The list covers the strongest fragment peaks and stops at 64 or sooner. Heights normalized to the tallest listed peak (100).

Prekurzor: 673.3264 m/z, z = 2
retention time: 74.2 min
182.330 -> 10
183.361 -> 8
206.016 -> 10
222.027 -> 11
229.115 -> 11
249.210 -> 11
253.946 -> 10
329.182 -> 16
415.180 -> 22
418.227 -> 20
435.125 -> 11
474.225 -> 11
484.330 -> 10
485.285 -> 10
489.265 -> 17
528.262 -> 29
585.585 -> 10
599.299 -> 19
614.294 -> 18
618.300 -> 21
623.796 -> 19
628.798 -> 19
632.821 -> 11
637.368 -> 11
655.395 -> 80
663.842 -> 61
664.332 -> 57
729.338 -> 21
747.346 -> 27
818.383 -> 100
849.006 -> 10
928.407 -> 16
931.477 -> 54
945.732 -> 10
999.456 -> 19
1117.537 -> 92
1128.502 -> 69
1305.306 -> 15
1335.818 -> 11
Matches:
1. VEGEIAEEAAEKA (firm)
Mass error: -2.0 ppm
Explained intensity: 60%
Backbone bonds with an ion: 11 of 12
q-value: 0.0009
Organism: Homo sapiens
Precursor neutral mass: 1344.638 Da
Explained peaks:
y4: 418.227
y5: 489.265
y6: 618.300
y7: 747.346
y8: 818.383
y9: 931.477
y11: 1117.537
y12^2+: 623.796
b2: 229.115
b4: 415.180
b5: 528.262
b6: 599.299
b9: 928.407
b10: 999.456
b11: 1128.502
b12^2+: 628.798
y3-18: 329.182
y7-18: 729.338

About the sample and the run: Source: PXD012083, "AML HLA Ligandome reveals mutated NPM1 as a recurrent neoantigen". The sample was prepared from Homo sapiens. Recorded for this sample: material: peripheral blood mononuclear cells; clinical group: acute myeloid leukemia; extract: HLA-bound peptides (immunoprecipitation). These are peptides measured without any protease digest. Fragmentation used: CID.